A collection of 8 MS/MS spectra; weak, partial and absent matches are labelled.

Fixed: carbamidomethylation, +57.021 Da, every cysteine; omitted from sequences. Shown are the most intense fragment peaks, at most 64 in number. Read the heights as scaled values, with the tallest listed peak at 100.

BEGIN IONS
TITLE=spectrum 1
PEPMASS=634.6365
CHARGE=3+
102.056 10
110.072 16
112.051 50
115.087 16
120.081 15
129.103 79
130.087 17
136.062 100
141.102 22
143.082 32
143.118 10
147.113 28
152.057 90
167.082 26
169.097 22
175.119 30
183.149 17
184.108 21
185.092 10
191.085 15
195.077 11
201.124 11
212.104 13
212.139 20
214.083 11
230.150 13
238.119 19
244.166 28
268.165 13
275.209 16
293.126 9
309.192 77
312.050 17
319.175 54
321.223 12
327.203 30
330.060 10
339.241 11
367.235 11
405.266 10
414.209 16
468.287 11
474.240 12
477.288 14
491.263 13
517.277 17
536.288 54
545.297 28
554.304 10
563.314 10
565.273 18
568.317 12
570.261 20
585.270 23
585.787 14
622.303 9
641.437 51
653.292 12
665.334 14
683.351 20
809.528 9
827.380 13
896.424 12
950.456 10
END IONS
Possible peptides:
#1 RGEAS[+79.9663]SISGS[+79.9663]PAPLGVKK picked at isotope +1 (0.35)
#2 RGEASS[+79.9663]ISGS[+79.9663]PAPLGVKK picked at isotope +1 (0.35)
#3 RGEASSIS[+79.9663]GS[+79.9663]PAPLGVKK picked at isotope +1 (0.15)
Too few site-determining ions to place the modification firmly.
Identified fragments (first sequence): imm(E) = 102.056 | y1-H2O = 129.103 | y1-NH3 = 130.087 | y1 = 147.113 | y2 = 275.209 | y6(2+) = 321.223 | y8(2+) = 405.266 | b4 = 414.209 | y10-H3PO4(2+) = 468.287 | y10(2+) = 517.277 | b6-H3PO4 = 570.261 | y6 = 641.437 | b7-H3PO4 = 683.351 | y8 = 809.528

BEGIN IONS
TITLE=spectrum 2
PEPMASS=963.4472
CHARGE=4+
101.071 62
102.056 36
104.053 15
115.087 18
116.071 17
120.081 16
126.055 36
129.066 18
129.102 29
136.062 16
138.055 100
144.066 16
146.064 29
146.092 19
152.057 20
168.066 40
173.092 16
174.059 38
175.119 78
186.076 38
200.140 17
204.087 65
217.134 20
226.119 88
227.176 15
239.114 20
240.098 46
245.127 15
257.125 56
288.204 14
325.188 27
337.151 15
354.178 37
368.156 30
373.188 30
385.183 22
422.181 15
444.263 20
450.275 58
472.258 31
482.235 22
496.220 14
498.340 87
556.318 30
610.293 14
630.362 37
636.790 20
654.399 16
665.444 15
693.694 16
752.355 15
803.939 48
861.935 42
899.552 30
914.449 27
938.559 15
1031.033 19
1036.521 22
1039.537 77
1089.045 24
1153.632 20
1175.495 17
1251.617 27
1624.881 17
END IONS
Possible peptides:
#1 QQQQQQHQPPTLRKVSM[+15.9949]EY[+79.9663]PEDPWN[+0.9840]APDLHK (0.15)
#2 QQQQQQHQPPTLRKVSM[+15.9949]EY[+79.9663]PEDPWNAPDLHK picked at isotope +1 (0.10)
#3 QQQQQQHQ[+0.9840]PPTLRKVSM[+15.9949]EY[+79.9663]PEDPWNAPDLHK (0.10)
#4 QQQQQQ[+0.9840]HQPPTLRKVSM[+15.9949]EY[+79.9663]PEDPWNAPDLHK (0.05)
Deamidation and a 13C precursor both add about 1 Da.
Identified fragments (first sequence): a1 = 101.071 | imm(E) = 102.056 | imm(M) = 104.053 | y1-H2O = 129.102 | b2-H2O = 239.114 | b2-NH3 = 240.098 | b2 = 257.125 | b3-NH3 = 368.156 | b3 = 385.183 | y8-H2O(2+) = 482.235 | b4-NH3 = 496.220

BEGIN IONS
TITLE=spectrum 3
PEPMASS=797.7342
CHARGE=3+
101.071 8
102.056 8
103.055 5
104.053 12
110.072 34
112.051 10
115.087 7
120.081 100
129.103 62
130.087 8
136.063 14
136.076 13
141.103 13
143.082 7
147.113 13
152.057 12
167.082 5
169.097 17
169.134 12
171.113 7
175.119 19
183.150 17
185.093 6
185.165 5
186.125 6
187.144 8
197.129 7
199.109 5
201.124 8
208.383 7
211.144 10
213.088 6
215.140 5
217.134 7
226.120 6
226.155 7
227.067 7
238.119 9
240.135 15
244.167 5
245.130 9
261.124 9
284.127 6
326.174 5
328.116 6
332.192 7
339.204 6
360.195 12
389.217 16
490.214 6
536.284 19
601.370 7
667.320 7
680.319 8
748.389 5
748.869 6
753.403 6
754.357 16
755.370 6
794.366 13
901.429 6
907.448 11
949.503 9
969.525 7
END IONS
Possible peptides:
#1 KPYVLPVPFMNVLNGGS[+79.9663]HAGGR picked at isotope +1 (0.90)
Identified fragments: imm(M) = 104.053 | imm(H) = 110.072 | imm(F) = 120.081 | imm(Y) = 136.076 | y1 = 175.119 | b2 = 226.155 | y4 = 360.195 | b3 = 389.217 | int PFMN = 490.214 | b5 = 601.370 | y8-H3PO4 = 680.319 | y9-H3PO4 = 794.366 | y10-H3PO4 = 907.448

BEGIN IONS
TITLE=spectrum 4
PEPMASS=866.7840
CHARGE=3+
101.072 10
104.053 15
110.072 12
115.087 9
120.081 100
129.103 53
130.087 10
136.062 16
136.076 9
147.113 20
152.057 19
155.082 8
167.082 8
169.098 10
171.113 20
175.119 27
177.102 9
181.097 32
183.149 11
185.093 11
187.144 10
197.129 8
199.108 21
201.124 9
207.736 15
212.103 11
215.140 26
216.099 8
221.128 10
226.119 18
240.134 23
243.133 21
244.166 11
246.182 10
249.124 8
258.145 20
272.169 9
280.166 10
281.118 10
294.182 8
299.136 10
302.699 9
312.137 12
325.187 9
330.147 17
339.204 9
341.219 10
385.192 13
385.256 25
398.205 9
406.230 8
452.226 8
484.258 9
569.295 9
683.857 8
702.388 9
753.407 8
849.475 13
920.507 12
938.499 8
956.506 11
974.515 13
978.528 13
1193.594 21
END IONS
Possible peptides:
#1 IETGVLKPGMVVT[+79.9663]FAPSNVTTEVK picked at isotope +1 (0.55)
Identified fragments: imm(M) = 104.053 | imm(F) = 120.081 | y1-H2O = 129.103 | y1-NH3 = 130.087 | y1 = 147.113 | a2 = 215.140 | int TGV-H2O = 240.134 | b2 = 243.133 | y2 = 246.182 | int TGV = 258.145 | int PSN = 299.136 | int PGMV = 385.192 | int PSNV = 398.205 | int PGMVV = 484.258 | y9-H2O = 956.506 | y9 = 974.515

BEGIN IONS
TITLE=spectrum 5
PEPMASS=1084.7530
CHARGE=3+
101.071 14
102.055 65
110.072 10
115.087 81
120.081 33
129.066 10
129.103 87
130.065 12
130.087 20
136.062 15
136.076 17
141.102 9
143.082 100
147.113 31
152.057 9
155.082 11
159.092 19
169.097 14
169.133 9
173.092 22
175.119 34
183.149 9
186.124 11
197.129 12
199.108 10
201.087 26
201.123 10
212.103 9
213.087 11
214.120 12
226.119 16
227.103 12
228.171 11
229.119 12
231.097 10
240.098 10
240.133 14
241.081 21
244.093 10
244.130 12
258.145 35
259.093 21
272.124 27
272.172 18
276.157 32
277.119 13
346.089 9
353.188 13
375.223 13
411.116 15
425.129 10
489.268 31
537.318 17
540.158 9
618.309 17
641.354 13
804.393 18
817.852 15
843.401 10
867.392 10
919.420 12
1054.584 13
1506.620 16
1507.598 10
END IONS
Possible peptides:
#1 AAEES[+79.9663]DDDDDFEVVKNNEDDDWENVEK picked at isotope +1 (0.90)
Identified fragments: imm(E) = 102.055 | a2 = 115.087 | imm(F) = 120.081 | y1-H2O = 129.103 | y1-NH3 = 130.087 | b2 = 143.082 | y1 = 147.113 | imm(W) = 159.092 | int AE-CO = 173.092 | int NV-CO = 186.124 | int AE = 201.087 | int EV-CO = 201.123 | int NV = 214.120 | int VK = 228.171 | int EV = 229.119 | int EE-CO = 231.097 | int EE-H2O = 241.081 | int NE = 244.093 | a3 = 244.130 | y2-H2O = 258.145 | int EE = 259.093 | b3 = 272.124 | y2 = 276.157 | int FE = 277.119 | int DDD = 346.089 | y3 = 375.223 | y4 = 489.268 | y5 = 618.309 | y6 = 804.393 | y13(2+) = 817.852 | y14(2+) = 867.392 | y7 = 919.420 | y12 = 1506.620

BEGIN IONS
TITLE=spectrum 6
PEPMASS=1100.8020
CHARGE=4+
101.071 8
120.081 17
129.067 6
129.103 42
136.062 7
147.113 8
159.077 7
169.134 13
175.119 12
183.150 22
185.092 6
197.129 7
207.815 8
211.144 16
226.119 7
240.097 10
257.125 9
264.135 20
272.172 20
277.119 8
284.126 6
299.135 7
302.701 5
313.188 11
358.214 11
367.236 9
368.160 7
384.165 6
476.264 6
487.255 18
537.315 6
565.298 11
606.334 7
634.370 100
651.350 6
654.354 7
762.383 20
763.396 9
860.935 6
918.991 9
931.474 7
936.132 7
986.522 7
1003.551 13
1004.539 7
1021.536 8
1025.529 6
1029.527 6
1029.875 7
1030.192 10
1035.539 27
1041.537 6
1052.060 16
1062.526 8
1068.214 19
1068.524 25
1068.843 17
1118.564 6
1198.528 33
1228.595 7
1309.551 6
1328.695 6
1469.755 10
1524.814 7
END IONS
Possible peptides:
#1 VTS[+79.9663]PPPKPAPTQQQQQQQQQQQPSKPSGPPPVAEKPSSFK picked at isotope +2 (0.30)
#2 VTSPPPKPAPT[+79.9663]QQQQQQQQQQQPSKPSGPPPVAEKPSSFK picked at isotope +2 (0.10)
#3 VT[+79.9663]SPPPKPAPTQQQQQQQQQQQPSKPSGPPPVAEKPSSFK picked at isotope +2 (0.05)
Too few site-determining ions to place the modification firmly.
Identified fragments (first sequence): imm(Q) = 101.071 | imm(F) = 120.081 | y1-H2O = 129.103 | y1 = 147.113 | y5 = 565.298 | y18(2+) = 918.991 | y15 = 1524.814

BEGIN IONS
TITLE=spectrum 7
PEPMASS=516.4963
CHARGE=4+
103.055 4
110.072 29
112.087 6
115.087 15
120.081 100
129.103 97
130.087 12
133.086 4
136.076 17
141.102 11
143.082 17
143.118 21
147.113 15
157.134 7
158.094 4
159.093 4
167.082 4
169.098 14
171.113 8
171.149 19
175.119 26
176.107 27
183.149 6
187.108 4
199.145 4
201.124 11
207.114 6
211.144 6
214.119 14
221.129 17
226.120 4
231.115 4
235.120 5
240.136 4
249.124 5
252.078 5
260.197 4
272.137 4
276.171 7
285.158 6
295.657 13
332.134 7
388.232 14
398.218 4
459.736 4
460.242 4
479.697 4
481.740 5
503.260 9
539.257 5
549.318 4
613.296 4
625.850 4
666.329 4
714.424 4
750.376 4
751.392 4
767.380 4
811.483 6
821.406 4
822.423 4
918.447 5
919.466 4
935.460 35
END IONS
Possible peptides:
#1 GLAAAAAAAALDDDTAS[+79.9663]KHNK picked at isotope +1 (0.20)
#2 GLAAAAAAAALDDDT[+79.9663]ASKHNK picked at isotope +1 (0.10)
Too few site-determining ions to place the modification firmly.
Identified fragments (first sequence): imm(H) = 110.072 | y1-H2O = 129.103 | y1-NH3 = 130.087 | a2 = 143.118 | y1 = 147.113 | b2 = 171.113 | y4(3+) = 176.107 | y3 = 398.218 | y11-H3PO4(2+) = 613.296

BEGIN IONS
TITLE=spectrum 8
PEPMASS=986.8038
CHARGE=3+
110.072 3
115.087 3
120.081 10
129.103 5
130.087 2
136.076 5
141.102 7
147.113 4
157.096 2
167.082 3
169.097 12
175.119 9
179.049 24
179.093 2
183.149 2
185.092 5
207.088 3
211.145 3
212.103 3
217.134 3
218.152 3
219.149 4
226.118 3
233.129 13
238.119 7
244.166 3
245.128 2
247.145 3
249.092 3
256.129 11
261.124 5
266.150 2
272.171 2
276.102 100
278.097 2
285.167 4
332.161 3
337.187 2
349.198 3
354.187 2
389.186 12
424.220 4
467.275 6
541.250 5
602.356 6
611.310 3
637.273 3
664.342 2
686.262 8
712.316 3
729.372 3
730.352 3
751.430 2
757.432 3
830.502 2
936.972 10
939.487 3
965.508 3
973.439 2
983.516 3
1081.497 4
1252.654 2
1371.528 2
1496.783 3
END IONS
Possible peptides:
#1 FVSPFSTTGTPAPASPAPYPNTS[+79.9663]PSSLAK picked at isotope +1 (0.50)
#2 FVSPFSTTGTPAPASPAPYPNT[+79.9663]SPSSLAK picked at isotope +1 (0.10)
Too few site-determining ions to place the modification firmly.
Identified fragments (first sequence): imm(F) = 120.081 | y1-H2O = 129.103 | y1-NH3 = 130.087 | imm(Y) = 136.076 | y1 = 147.113 | y2 = 218.152 | a2 = 219.149 | b2 = 247.145 | y10(2+) = 541.250 | y6 = 602.356 | y10-H3PO4 = 983.516 | y10 = 1081.497

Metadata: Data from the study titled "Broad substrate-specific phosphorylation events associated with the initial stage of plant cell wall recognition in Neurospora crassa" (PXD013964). Taxon: Neurospora crassa. Protease used: trypsin. Spectra were acquired on Q Exactive.